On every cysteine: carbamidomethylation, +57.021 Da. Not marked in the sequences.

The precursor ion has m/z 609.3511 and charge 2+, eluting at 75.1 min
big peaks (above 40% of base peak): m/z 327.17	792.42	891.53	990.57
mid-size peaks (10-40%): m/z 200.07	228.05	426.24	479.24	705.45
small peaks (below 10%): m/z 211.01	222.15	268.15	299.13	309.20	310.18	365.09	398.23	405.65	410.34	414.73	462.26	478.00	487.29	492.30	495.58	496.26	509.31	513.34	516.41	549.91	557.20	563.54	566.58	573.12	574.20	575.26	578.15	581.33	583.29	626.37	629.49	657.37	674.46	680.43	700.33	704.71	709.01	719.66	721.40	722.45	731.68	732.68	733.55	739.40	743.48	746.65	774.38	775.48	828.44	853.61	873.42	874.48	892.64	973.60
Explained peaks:
| m/z | ion |
|---|---|
| 365.09 | y3 +SMK |
| 479.24 | y4 +N |
| 705.45 | y6 +LL |
| 792.42 | y7 +S |
| 891.53 | y8 +V |
| 990.57 | y9 +V |
| 228.05 | b2 +NL |
| 327.17 | b3 +V |
| 426.24 | b4 +V |
| 513.34 | b5 +S |
| 626.37 | b6 +L |
| 739.40 | b7 +L |
| 853.61 | b8 +N |
| 574.20 | y5-H2O |
| 774.38 | y7-H2O |
| 873.42 | y8-H2O |
| 874.48 | y8-NH3 |
| 973.60 | y9-NH3 |
| 211.01 | b2-NH3 |
| 309.20 | b3-H2O |
| 496.26 | b5-NH3 |
| 721.40 | b7-H2O |
| 722.45 | b7-NH3 |
| 200.07 | a2 |
| 299.13 | a3 |
| 398.23 | a4 |
| 892.64 | y8 isotope |
Rank 1: NLVVSLLNSMK (99%)
Modifications: none
Formula: C53H96N14O16S
Calculated monoisotopic mass: 1216.6849 Da
Matched intensity: 74%
Bond coverage: 7 of 10
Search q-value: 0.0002
Measured neutral mass: 1216.688 Da
Residues the ladder does not order: N1-L2, S9-K11

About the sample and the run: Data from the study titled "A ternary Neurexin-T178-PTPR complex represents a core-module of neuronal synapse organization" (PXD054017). Organisms in this study: Mus musculus and Rattus norvegicus. Recorded for this sample: material: brain membrane fraction; treatment: affinity purification with anti-NRX1-3; method: Orbitrap Elite, CID top10. Enzymatic digestion was performed using trypsin. Ion dissociation was performed by CID. The fragment scans are low resolution (about ±0.5 m/z).